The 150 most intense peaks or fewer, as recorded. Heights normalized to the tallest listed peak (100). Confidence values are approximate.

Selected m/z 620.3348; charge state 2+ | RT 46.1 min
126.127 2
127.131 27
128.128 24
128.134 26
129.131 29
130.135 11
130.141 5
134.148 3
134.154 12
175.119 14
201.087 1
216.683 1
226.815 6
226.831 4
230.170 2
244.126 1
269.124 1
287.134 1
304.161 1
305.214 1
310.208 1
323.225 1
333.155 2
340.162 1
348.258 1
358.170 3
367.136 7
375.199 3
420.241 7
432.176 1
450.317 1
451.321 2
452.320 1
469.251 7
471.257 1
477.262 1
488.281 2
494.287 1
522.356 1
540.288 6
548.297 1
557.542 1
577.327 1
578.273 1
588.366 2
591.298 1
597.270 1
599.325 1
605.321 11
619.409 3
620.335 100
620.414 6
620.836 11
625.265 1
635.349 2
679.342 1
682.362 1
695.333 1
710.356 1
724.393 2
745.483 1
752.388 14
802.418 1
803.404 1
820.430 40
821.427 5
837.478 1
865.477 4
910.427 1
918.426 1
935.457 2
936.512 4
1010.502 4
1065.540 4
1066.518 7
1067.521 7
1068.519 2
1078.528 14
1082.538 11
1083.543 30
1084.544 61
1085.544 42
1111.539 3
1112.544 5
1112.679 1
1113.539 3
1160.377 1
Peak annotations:
m/z 175.12: y1 +R
m/z 304.16: y2 +E
m/z 375.20: y3 +A
m/z 488.28: y4 +I
m/z 635.35: y5 +F
m/z 820.43: y7 +GQ
m/z 420.24: b1 +[+304.2071]-D
m/z 477.26: b2 +G
m/z 605.32: b3 +Q
m/z 752.39: b4 +F
m/z 865.48: b5 +I
m/z 936.51: b6 +A
m/z 287.13: y2-NH3
m/z 358.17: y3-NH3
m/z 471.26: y4-NH3
m/z 802.42: y7-H2O
m/z 803.40: y7-NH3
m/z 577.33: a3
m/z 724.39: a4
m/z 837.48: a5
m/z 620.34: p++
m/z 333.16: int GQF
m/z 305.21: tag ion
m/z 126.13: reporter
m/z 127.13: reporter
m/z 128.13: reporter
m/z 128.13: reporter
m/z 129.13: reporter
m/z 130.14: reporter
m/z 130.14: reporter
m/z 134.15: reporter
m/z 134.15: reporter
m/z 620.84: p++ isotope
m/z 821.43: y7 isotope
ID: [+304.2071]-DGQFIAER 99%
Modified residues: a TMTpro tag on the N-terminus
Backbone bonds with an ion: 7 of 7
Observed mass: 1238.655 Da
Residues the ladder does not order: none

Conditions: For digestion, trypsin was used. Spectra were acquired on Orbitrap Fusion Lumos.